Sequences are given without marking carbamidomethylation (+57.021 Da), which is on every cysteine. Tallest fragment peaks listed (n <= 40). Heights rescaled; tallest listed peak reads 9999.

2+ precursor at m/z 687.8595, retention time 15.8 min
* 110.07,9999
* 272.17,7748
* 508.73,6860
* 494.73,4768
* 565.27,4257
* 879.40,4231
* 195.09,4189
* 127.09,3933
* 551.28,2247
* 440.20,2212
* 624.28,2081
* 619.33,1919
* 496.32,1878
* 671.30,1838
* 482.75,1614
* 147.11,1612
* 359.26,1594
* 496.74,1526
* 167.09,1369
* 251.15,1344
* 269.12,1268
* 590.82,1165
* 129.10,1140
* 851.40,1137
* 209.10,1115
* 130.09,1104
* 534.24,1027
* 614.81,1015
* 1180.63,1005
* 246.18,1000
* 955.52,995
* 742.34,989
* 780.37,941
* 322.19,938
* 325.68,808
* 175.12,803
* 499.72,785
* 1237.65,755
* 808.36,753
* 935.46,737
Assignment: HGPQNHHAHLVK (prob. 99%)
Elemental formula: C60H91N23O15
Precursor error: -1.5 ppm
Cleavages seen: 10 of 11
Protein match: Cytosolic 10-formyltetrahydrofolate dehydrogenase (ALDH1L1, O75891)
Residues: 746-757
Organism: Homo sapiens
Neutral mass: 1373.704 Da
Annotated peaks:
110.07 → immonium H
129.10 → y1-H2O
130.09 → y1-NH3
147.11 → y1
167.09 → a2
195.09 → b2
209.10 → int. HA
246.18 → y2
251.15 → int. HL
322.19 → int. AHL
359.26 → y3
440.20 → b8++
496.32 → y4
499.72 → b9-H2O++
508.73 → b9++
534.24 → b5
565.27 → b10++
590.82 → y10++
614.81 → b11++
619.33 → y11++
671.30 → b6
780.37 → a7
808.36 → b7
851.40 → a8
879.40 → b8
955.52 → y8
1180.63 → y10
1237.65 → y11

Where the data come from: The biological material was derived from Homo sapiens. Sample conditions: clinical group: histologically normal; time: adult; material: liver; extract: basic reversed-phase peptide fractionation; method: basic reversed-phase fractionation, LTQ Orbitrap Velos; fraction: 11. Precursor fragmentation: HCD.